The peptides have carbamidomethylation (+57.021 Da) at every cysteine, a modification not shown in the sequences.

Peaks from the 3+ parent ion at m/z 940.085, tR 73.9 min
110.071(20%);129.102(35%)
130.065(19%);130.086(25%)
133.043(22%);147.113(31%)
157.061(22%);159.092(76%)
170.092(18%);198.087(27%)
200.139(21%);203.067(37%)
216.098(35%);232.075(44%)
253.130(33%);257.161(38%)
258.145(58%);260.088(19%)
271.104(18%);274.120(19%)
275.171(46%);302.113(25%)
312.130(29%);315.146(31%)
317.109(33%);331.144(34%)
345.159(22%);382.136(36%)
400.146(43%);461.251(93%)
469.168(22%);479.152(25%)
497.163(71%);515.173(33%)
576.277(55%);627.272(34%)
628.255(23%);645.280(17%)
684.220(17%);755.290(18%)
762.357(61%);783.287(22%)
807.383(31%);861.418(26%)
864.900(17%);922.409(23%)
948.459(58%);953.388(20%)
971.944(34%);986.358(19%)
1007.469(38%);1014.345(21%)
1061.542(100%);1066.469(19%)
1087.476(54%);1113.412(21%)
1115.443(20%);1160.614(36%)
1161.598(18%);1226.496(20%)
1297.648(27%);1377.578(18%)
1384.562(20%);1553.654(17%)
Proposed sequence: SN(deam)GGTNLCAVDDSNDHVLSVWDWQK
Confidence in the match: near certain
Other candidates: none in contention
Modifications: deamidation on N2 | Intensity explained: 70% | Bond coverage: 18 of 24 | Residues the ladder does not order: S1-N2, T5-L7, S13-H16
Peaks accounted for:
1061.542  y8
461.251  y3
159.092  imm W
762.357  y5
948.459  y7
258.145  y2-NH3
576.277  y4
1087.476  y18²⁺
275.171  y2
232.075  CA internal
400.146  b5-H2O
257.161  y2-H2O
1007.469  y17²⁺
203.067  b2
1160.614  y9
129.102  y1-H2O
216.098  TN internal
331.144  CAV internal
971.944  y16²⁺
627.272  b7-H2O
515.173  b6-NH3
317.109  b4
147.113  y1
807.383  y13²⁺
315.146  WQ internal
198.087  TN-H2O internal
861.418  y6
302.113  WD internal
130.086  y1-NH3
628.255  b7-NH3
922.409  y15²⁺
133.043  imm C(cam)
345.159  LCA internal
110.071  imm H
260.088  b3
274.120  LC internal
864.900  y14²⁺
645.280  b7

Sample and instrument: Sample origin: Homo sapiens. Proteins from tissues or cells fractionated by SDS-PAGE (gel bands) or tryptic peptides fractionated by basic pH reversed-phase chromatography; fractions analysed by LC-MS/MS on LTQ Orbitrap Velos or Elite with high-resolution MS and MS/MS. Conditions of this sample: clinical group: histologically normal; time: adult; material: urinary bladder; extract: basic reversed-phase peptide fractionation; method: basic reversed-phase fractionation, LTQ Orbitrap Elite; fraction: 12. Peptides were produced with trypsin as the protease. Which fragmentation method? HCD.